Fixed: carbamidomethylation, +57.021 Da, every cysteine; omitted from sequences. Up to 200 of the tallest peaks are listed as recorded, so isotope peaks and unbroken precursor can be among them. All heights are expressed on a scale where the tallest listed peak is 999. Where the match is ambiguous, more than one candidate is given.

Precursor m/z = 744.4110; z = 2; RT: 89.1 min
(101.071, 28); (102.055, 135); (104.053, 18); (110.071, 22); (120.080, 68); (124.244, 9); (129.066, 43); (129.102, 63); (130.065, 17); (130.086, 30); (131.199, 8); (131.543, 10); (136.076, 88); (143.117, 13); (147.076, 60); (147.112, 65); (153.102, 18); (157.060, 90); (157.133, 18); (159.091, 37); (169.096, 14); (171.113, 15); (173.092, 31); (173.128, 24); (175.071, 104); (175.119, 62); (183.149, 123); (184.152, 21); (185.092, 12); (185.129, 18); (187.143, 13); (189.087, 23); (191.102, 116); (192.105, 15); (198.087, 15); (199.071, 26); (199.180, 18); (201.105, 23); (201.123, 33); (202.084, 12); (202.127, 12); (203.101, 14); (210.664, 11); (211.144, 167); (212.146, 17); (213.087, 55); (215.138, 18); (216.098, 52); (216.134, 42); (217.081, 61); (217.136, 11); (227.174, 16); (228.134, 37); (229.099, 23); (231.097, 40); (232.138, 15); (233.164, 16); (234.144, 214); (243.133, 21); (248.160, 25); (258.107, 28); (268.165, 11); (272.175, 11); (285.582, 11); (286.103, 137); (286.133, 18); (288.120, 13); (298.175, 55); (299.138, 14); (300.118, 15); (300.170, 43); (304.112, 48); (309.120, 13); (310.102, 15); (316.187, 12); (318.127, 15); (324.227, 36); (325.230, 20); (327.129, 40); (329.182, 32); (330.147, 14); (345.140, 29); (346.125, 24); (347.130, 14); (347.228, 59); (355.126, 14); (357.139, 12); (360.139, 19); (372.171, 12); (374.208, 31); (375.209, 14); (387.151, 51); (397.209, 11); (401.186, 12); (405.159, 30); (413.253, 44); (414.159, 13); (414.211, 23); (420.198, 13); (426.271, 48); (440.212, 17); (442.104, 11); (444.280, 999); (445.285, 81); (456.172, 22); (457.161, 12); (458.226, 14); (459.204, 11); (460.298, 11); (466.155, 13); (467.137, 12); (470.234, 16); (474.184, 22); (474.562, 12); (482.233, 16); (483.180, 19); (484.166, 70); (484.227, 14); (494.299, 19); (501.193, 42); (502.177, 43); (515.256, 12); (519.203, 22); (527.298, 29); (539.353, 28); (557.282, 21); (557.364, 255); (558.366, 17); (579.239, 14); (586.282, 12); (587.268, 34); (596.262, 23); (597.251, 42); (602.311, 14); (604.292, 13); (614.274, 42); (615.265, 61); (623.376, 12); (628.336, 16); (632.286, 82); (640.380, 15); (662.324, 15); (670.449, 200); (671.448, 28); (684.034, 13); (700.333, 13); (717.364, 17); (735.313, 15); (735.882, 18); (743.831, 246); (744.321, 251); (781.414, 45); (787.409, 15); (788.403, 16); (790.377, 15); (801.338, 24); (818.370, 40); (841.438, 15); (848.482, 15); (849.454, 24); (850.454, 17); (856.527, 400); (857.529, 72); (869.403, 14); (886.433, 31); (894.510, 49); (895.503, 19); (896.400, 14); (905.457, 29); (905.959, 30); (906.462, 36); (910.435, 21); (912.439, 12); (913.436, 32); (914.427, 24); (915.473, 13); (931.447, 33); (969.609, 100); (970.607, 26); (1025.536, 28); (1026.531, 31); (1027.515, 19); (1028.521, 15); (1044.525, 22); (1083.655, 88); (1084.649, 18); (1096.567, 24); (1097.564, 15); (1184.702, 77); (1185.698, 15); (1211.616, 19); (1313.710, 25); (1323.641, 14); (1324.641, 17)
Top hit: SSETNLWLLPLSK (confidence 0.99)
Formula: C68H110N16O21; Calculated monoisotopic mass: 1486.8031 Da; Precursor mass error: +2.9 ppm; Matched intensity: 65%; Backbone bonds with an ion: 11 of 12; From protein: Uncharacterized protein (AXG93_3483s1150, A0A176WCM8); Protein positions: 301-313; Organism: Marchantia polymorpha; Precursor neutral mass: 1486.807 Da; Residues whose order the peaks leave open: none
Interpreted peaks:
102.06 → immonium E
129.10 → y(1)-H2O
130.09 → y(1)-NH3
147.08 → a(2)
147.11 → y(1)
157.06 → b(2)-H2O
159.09 → immonium W
173.13 → LS-CO internal
175.07 → b(2)
183.15 → LP-CO internal
184.15 → LP-CO internal M+1
189.09 → SE-CO internal
198.09 → TN-H2O internal
199.07 → SE-H2O internal
199.18 → LL-CO internal
201.12 → LS internal
202.13 → LS internal M+1
203.10 → ET-CO internal
211.14 → LP internal
212.15 → LP internal M+1
213.09 → ET-H2O internal
216.10 → TN internal
216.13 → y(2)-H2O
217.08 → SE internal
217.14 → y(2)-H2O M+1
227.17 → LL internal
228.13 → NL internal
231.10 → ET internal
234.14 → y(2)
272.18 → LW-CO internal
286.10 → b(3)-H2O
298.18 → PLS internal
300.12 → SET-H2O internal
300.17 → LW internal
304.11 → b(3)
318.13 → SET internal
324.23 → LLP internal
327.13 → ETN-H2O internal
329.18 → TNL internal
345.14 → ETN internal
347.23 → y(3)
387.15 → b(4)-H2O
405.16 → b(4)
413.25 → LWL internal
414.21 → NLW internal
426.27 → y(4)-H2O
444.28 → y(4)
445.29 → y(4) M+1
458.23 → ETNL internal
501.19 → b(5)-H2O
502.18 → b(5)-NH3
515.26 → TNLW internal
519.20 → b(5)
527.30 → NLWL internal
539.35 → y(5)-H2O
557.36 → y(5)
558.37 → y(5) M+1
604.29 → a(6)
614.27 → b(6)-H2O
615.27 → b(6)-NH3
632.29 → b(6)
670.45 → y(6)
671.45 → y(6) M+1
801.34 → b(7)-NH3
818.37 → b(7)
856.53 → y(7)
857.53 → y(7) M+1
913.44 → b(8)-H2O
914.43 → b(8)-NH3
931.45 → b(8)
969.61 → y(8)
970.61 → y(8) M+1
1026.53 → b(9)-H2O
1027.52 → b(9)-NH3
1028.52 → b(9)-NH3 M+1
1044.53 → b(9)
1083.66 → y(9)
1084.65 → y(9) M+1
1184.70 → y(10)
1185.70 → y(10) M+1

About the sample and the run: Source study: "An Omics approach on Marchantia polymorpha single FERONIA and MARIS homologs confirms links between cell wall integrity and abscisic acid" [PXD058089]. The sample material stems from Marchantia polymorpha. Experimental condition: run type: fraction series; material: thallus with rhizoids; pooled conditions: Tak-1, Tak-2, Mpfer-1, Mpmri-1; extract: strong cation exchange fractionation; fraction: SCX fraction 8. Peptides were generated by digestion with trypsin. Acquisition details: instrument Q Exactive Plus, fragmentation HCD.